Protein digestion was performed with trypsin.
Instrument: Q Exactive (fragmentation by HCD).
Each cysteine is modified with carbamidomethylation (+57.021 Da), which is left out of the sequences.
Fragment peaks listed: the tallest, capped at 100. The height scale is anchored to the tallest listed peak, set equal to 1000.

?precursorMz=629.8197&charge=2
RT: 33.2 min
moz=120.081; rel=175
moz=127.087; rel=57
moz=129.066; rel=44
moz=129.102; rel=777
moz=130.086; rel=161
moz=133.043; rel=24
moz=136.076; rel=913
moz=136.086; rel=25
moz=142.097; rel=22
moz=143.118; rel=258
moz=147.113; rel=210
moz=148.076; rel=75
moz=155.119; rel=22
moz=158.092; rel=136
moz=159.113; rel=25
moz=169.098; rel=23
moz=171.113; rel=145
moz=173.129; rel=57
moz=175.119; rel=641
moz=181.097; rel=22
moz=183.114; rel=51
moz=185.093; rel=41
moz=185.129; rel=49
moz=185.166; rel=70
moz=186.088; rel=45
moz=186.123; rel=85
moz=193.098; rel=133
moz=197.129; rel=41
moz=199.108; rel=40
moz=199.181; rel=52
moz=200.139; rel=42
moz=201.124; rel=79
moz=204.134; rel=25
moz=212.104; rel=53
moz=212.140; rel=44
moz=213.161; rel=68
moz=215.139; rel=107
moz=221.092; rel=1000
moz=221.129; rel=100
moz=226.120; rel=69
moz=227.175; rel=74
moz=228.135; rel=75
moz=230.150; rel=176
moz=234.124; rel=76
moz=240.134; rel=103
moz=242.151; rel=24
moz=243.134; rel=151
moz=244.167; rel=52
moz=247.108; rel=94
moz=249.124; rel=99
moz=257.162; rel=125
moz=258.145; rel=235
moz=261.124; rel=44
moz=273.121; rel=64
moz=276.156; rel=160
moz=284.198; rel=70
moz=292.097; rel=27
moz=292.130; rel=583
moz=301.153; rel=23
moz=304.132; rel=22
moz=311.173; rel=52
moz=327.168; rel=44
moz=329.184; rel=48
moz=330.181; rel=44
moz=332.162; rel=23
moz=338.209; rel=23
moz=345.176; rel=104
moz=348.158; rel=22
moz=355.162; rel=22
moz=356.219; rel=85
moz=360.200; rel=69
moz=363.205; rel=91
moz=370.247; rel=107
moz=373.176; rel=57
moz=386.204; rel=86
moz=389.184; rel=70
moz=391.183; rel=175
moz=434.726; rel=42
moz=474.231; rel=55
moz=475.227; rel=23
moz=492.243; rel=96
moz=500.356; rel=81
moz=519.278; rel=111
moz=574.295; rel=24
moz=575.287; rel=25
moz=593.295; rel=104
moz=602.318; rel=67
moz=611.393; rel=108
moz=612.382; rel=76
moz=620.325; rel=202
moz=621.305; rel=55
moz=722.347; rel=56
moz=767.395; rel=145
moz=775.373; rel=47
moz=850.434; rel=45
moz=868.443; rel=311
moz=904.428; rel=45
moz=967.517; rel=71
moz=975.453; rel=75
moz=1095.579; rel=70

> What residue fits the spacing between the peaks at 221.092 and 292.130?
The interval measures 71.038 and matches alanine (A), residue mass 71.037.

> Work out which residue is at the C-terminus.
Lysine, symbol K.

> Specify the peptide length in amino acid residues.
Residues: 11.

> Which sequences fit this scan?
YGAVTFTKN(deam)EK
Probability: 99%
Also possible: -

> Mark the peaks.
221.092: b2, 136.076: imm Y, 129.102: y1-H2O, 292.130: b3, 143.118: internal AV-CO, 258.145: y2-H2O, 147.113: y1, 620.325: y5, 230.150: internal TK, 391.183: y3, 120.081: imm F, 130.086: y1-NH3, 276.156: y2, 767.395: y6, 171.113: internal AV, 193.098: a2, 519.278: y4, 345.176: internal TKN(deam), 221.129: internal TF-CO, 249.124: internal TF, 492.243: b5, 201.124: internal VT, 228.135: internal GAV, 967.517: y8, 1095.579: y10, 602.318: y5-H2O, 373.176: y3-H2O, 173.129: internal VT-CO, 722.347: b7-H2O, 621.305: p-NH3++, 474.231: b5-H2O, 183.114: internal VT-H2O, 329.184: internal GAVT, 212.140: internal TK-H2O, 129.066: internal GA, 327.168: internal TKN(deam)-H2O